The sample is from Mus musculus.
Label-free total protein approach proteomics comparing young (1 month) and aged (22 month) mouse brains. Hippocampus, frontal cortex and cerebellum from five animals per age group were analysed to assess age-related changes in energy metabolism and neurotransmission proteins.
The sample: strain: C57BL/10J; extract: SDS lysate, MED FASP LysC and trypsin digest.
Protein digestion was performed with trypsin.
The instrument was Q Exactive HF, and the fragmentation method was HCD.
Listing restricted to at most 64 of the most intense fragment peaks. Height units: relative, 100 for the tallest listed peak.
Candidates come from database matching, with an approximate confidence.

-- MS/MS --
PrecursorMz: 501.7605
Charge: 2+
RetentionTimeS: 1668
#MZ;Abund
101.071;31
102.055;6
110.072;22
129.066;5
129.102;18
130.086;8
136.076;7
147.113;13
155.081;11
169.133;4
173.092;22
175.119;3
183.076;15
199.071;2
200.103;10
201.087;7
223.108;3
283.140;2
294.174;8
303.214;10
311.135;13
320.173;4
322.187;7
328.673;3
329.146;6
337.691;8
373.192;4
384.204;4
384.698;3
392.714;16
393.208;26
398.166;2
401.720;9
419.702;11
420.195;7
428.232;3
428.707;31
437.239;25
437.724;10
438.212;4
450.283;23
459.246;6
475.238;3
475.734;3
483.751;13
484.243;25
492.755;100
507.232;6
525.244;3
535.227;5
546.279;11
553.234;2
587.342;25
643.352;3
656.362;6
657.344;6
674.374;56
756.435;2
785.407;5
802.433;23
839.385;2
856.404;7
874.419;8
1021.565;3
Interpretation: EAQSHFRK (confidence 99%)
Formula: C43H67N15O13 | Error: +2.2 ppm | Backbone bonds with an ion: 7 of 7 | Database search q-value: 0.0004 | From protein: Spectrin alpha chain, non-erythrocytic 1 (Sptan1, P16546) | Protein positions: 2081-2088 | Taxon: Mus musculus
Peak identities: 147.113 y1 +K, 303.214 y2 +R, 450.283 y3 +F, 587.342 y4 +H, 294.174 y4(2+), 674.374 y5 +S, 337.691 y5(2+), 802.433 y6 +Q, 401.720 y6(2+), 437.239 y7(2+) +A, 201.087 b2 +EA, 329.146 b3 +Q, 553.234 b5 +SH, 856.404 b7 +FR, 428.707 b7(2+), 129.102 y1-H2O, 130.086 y1-NH3, 656.362 y5-H2O, 657.344 y5-NH3, 785.407 y6-NH3, 392.714 y6-H2O(2+), 393.208 y6-NH3(2+), 428.232 y7-H2O(2+), 183.076 b2-H2O, 311.135 b3-H2O, 398.166 b4-H2O, 535.227 b5-H2O, 839.385 b7-NH3, 419.702 b7-H2O(2+), 420.195 b7-NH3(2+), 102.055 a1, 173.092 a2, 525.244 a5, 492.755 p-H2O(2+), 200.103 internal AQ, 101.071 imm(Q), 110.072 imm(H)